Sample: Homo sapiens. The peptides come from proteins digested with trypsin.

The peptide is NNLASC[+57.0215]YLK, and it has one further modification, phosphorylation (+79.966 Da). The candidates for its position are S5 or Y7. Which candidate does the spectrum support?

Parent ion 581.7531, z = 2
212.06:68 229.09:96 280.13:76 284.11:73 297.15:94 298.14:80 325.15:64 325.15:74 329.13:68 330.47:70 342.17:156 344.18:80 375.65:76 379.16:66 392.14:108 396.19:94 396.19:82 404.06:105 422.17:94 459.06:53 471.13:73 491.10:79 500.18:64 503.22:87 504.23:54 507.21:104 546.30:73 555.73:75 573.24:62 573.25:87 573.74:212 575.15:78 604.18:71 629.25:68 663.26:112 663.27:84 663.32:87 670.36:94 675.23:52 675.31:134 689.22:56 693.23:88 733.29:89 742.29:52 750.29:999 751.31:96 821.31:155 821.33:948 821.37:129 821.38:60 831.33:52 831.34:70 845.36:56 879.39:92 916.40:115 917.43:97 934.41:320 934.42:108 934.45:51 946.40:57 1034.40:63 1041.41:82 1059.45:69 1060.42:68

A fit to y3 at 503.22 and y4 at 663.26 is obtained with Y7 and not with S5. Localized to Y7: NNLASC[+57.0215]Y[+79.9663]LK.

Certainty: 99%
Peak annotations: [(750.29, "y5"), (821.33, "y6"), (934.41, "y7"), (342.17, "b3"), (916.40, "y7-H2O"), (663.26, "y4"), (229.09, "b2"), (396.19, "b4-NH3"), (503.22, "y3"), (375.65, "y5 2+"), (325.15, "b3-NH3"), (604.18, "int(SC[+57.0215]Y[+79.9663]L)"), (212.06, "b2-NH3"), (573.24, "precursor-NH3 2+")]